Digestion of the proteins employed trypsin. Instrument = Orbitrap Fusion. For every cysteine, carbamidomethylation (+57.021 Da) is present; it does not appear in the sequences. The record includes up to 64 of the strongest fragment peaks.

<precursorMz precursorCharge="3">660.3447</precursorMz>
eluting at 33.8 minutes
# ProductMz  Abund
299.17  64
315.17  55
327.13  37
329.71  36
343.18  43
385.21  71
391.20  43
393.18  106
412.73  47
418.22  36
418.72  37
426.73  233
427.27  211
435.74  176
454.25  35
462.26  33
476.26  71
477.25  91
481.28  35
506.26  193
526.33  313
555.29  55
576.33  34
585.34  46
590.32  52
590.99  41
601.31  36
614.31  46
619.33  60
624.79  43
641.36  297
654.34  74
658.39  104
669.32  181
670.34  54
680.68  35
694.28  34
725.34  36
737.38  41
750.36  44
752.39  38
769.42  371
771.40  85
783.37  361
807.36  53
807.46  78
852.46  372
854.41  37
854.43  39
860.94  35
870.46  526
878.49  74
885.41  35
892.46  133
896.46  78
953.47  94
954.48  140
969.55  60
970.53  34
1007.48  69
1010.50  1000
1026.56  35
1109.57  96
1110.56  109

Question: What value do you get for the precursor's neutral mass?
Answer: 1978.012 Da, where the mass equals 3 times (m/z − 1.00728).

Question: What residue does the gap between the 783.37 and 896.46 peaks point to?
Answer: Subtraction gives 113.09, which matches the residue mass of leucine or isoleucine (L/I) (113.08).

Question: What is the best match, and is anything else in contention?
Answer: KQAVVDQTVGGINYLMDK (0.99)

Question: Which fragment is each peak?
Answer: {"y3": 393.18, "y4": 506.26, "y5": 669.32, "y6": 783.37, "y7": 896.46, "y8": 953.47, "y8²⁺": 477.25, "y9": 1010.50, "y10": 1109.57, "y10²⁺": 555.29, "b4": 427.27, "b5": 526.33, "b6": 641.36, "b7": 769.42, "b7²⁺": 385.21, "b8": 870.46, "b8²⁺": 435.74, "b9": 969.55, "b10": 1026.56, "b14²⁺": 737.38, "b7-NH3": 752.39, "b8-H2O": 852.46, "b8-H2O²⁺": 426.73, "b9-H2O²⁺": 476.26, "b12-NH3²⁺": 590.32, "p-H2O³⁺": 654.34, "int(QAV)": 299.17, "int(INY)": 391.20, "y10 13C": 1110.56}

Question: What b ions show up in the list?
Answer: b4, b5, b6, b7, b8, b9, b10 and b14.

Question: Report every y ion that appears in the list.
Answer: y3, y4, y5, y6, y7, y8, y9 and y10.

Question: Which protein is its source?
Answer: Dihydrolipoyl dehydrogenase (SAMN02927916_1780, A0ABY0LPA3, Flavobacterium anhuiense), residues 88 to 105 (other genes whose proteins hold it: 2).